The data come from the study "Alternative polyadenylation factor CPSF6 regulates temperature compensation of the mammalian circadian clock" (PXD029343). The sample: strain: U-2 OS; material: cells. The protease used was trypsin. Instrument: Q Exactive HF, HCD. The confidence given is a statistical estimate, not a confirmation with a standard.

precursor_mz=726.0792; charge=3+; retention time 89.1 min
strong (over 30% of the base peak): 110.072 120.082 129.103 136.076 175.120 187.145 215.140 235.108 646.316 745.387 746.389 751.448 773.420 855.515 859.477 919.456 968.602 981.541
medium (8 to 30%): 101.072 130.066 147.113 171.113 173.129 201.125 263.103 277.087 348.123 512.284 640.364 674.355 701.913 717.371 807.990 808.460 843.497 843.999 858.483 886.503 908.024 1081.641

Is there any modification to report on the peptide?
Yes, namely oxidation on M3.

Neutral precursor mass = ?
2175.216 Da, obtained as 3 × (m/z − 1.00728).

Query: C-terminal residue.
R (arginine).

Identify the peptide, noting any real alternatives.
TLM[+15.9949]EALVASYLIKPEVQVR
Match confidence: confident

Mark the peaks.
175.120 → y1
855.515 → y7
968.602 → y8
701.913 → y12^2
751.448 → y13^2
807.990 → y14^2
843.497 → y15^2
908.024 → y16^2
981.541 → y17^2
215.140 → b2
187.145 → a2
348.123 → internal M[+15.9949]EA
101.072 → Imm-Q
136.076 → Imm-Y
843.999 → y15^2 iso1

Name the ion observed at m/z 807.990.
What appears at m/z 807.990 is y14^2, namely the last 14 residues (LVASYLIKPEVQVR), charge 2+.

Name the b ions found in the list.
b2.

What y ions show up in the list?
y1, y7, y8, y12, y13, y14, y15, y16 and y17.